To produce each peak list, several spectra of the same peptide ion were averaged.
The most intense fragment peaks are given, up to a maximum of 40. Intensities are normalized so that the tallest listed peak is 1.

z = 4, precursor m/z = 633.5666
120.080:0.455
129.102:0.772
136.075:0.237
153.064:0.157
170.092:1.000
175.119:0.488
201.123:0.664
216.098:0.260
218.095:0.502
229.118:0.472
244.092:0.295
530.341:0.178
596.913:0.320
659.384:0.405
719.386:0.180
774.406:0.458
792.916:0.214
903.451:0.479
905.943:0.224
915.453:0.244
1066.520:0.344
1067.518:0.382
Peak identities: 175.119 y1; 530.341 y4; 659.384 y5; 774.406 y6; 903.451 y7; 1066.520 y8; 120.080 immonium F; 136.075 immonium Y; 1067.518 y8 M+1
Best hit: SM[+15.9949]QDLVEDFKKKYEDEINKR [0.90]
PTMs: oxidation on M2 | Theoretical neutral mass: 2530.2374 Da | Cleavages seen: 6 of 19 | From protein: Keratin, type II cytoskeletal 2 oral (KRT76, Q01546) | Taxon: Homo sapiens

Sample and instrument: The sample was taken from Homo sapiens. Fragmentation = HCD.